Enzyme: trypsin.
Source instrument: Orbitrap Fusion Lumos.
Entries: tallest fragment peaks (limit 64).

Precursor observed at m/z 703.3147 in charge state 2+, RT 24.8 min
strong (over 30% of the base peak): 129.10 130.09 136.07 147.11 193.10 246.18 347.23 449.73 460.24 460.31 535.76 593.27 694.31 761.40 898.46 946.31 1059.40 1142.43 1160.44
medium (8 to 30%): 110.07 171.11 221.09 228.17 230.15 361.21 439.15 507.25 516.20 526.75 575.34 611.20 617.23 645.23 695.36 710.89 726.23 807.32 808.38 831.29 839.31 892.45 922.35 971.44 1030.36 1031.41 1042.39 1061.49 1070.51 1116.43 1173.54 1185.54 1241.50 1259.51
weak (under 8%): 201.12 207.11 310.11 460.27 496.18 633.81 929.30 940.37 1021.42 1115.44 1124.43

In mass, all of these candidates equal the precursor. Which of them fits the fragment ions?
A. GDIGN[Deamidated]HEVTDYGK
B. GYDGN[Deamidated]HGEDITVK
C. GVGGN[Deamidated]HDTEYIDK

Answer: B
Per candidate, the matched b and y ions number 2 for A, 20 for B and 4 for C.

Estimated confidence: confident, 98%
Fragment ions: 110.07 [imm H]; 129.10 [y1-H2O]; 130.09 [y1-NH3]; 136.07 [imm Y]; 147.11 [y1]; 193.10 [a2]; 201.12 [internal-TV]; 221.09 [b2]; 228.17 [y2-H2O]; 246.18 [y2]; 310.11 [internal-GN[Deamidated]H]; 347.23 [y3]; 439.15 [internal-N[Deamidated]HGE]; 449.73 [y8^2+]; 460.31 [y4]; 507.25 [y9^2+]; 526.75 [y10-H2O^2+]; 535.76 [y10^2+]; 575.34 [y5]; 593.27 [y11^2+]; 617.23 [a6]; 645.23 [b6]; 694.31 [precursor-H2O^2+]; 761.40 [y7]; 831.29 [b8]; 898.46 [y8]; 946.31 [b9]; 1031.41 [a10]; 1059.40 [b10]; 1070.51 [y10]; 1142.43 [b11-H2O]; 1160.44 [b11]; 1185.54 [y11]; 1241.50 [b12-H2O]; 1259.51 [b12]